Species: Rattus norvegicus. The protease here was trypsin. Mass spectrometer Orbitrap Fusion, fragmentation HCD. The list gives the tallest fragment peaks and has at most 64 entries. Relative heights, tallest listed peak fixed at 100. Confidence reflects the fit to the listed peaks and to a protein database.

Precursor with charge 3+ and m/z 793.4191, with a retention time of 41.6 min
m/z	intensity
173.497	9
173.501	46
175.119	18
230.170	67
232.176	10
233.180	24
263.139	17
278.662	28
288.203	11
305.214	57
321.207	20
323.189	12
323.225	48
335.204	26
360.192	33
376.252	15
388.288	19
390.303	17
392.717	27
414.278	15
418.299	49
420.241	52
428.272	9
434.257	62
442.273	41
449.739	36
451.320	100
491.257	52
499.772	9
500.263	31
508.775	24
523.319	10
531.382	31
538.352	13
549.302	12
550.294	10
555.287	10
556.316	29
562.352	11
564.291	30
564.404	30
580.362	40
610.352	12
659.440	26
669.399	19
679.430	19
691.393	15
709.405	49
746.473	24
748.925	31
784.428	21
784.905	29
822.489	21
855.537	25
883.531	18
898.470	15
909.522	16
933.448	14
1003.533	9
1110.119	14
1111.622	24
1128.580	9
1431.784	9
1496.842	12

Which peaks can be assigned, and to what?
y1 451.320
y2 580.362
y3 709.405
y4 822.489
y5 909.522
b1 442.273
b2 556.316
b2++ 278.662
b3 669.399
b3++ 335.204
b4 784.428
b4++ 392.717
b5 898.470
b5++ 449.739
b6++ 500.263
b7++ 564.291
y2-H2O 562.352
y3-H2O 691.393
b6-H2O++ 491.257
b7-H2O++ 555.287
a1 414.278
whole tag 305.214

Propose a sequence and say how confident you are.
(+304.21)-HNLDNTQLDNSLEEK(+304.21), almost certain, 99%